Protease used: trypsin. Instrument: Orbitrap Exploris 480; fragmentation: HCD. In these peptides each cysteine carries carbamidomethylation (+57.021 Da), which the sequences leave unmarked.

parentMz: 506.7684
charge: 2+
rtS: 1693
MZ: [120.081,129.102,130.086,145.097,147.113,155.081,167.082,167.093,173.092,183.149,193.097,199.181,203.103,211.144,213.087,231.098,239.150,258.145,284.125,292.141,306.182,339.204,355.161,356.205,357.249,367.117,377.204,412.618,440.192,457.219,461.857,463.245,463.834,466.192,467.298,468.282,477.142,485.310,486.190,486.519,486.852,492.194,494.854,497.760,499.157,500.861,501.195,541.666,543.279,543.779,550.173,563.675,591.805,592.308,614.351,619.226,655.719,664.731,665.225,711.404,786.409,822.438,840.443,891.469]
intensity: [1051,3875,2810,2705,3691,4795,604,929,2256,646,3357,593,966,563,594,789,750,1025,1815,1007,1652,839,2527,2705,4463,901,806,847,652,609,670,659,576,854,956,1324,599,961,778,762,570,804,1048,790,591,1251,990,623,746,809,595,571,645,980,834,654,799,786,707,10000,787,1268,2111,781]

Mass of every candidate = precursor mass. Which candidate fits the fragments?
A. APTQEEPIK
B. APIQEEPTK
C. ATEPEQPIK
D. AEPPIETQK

Candidate C.

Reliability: confident, 99%
Assignments: 711.404 (y6); 155.081 (b2-H2O); 357.249 (y3); 129.102 (y1-H2O); 147.113 (y1); 130.086 (y1-NH3); 145.097 (a2); 356.205 (y6²⁺); 355.161 (internal-PEQ); 173.092 (b2); 840.443 (y7); 284.125 (b3-H2O); 468.282 (y4-NH3); 822.438 (y7-H2O); 203.103 (internal-TE-CO); 485.310 (y4); 467.298 (y4-H2O); 339.204 (internal-QPI); 614.351 (y5); 497.760 (p-H2O²⁺); 231.098 (internal-TE); 183.149 (internal-PI-CO); 213.087 (internal-TE-H2O); 211.144 (internal-PI)